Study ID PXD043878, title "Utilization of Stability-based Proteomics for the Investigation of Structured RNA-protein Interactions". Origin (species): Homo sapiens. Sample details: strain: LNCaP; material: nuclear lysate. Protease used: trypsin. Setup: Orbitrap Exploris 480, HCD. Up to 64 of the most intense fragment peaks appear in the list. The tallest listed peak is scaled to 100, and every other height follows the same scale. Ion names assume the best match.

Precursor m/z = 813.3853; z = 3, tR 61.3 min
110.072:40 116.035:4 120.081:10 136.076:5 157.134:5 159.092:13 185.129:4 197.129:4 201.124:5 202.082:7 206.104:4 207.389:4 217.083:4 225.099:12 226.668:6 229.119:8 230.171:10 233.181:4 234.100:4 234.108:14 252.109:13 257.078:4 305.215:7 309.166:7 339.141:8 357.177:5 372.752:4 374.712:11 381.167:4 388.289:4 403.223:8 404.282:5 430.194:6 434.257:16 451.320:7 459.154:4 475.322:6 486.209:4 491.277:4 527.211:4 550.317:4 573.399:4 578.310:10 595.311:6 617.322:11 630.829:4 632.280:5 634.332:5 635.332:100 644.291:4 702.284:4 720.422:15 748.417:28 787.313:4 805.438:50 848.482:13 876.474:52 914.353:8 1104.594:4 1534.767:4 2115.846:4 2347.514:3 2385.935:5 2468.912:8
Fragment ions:
- 234.108: y2
- 632.280: y5
- 434.257: b1
- 491.277: b2
- 578.310: b3
- 635.332: b4
- 748.417: b5
- 805.438: b6
- 876.474: b7
- 1104.594: b9
- 116.035: y1-NH3
- 217.083: y2-NH3
- 702.284: y6-NH3
- 617.322: b4-H2O
- 550.317: a3
- 720.422: a5
- 848.482: a7
- 157.134: int. AI-CO
- 185.129: int. AI
- 201.124: int. ID-CO
- 202.082: int. SN
- 225.099: int. SH
- 229.119: int. ID
- 252.109: int. HN
- 339.141: int. SHN
- 357.177: int. GAID
- 430.194: int. IDSN
- 486.209: int. SHNF
- 110.072: imm. H
- 120.081: imm. F
- 159.092: imm. W
- 305.215: intact tag
Candidate peptides:
  [TMTpro]-EGSGIGAIDSNLDWSHNFTN 0.99
Mods: a TMTpro tag on the N-terminus
Formula: C99[13C]7H157N27[15N]2O37
Calculated mass: 2437.1471 Da
Mass error: -5.3 ppm
Matched intensity: 75%
Cleavages seen: 10 of 19
Source protein: Citrate synthase, mitochondrial (CS, O75390)
Taxon: Homo sapiens
Peptide ends: one end was not made by the enzyme
Residues the ladder does not order: I8-D9, S10-S15, H16-F18, T19-N20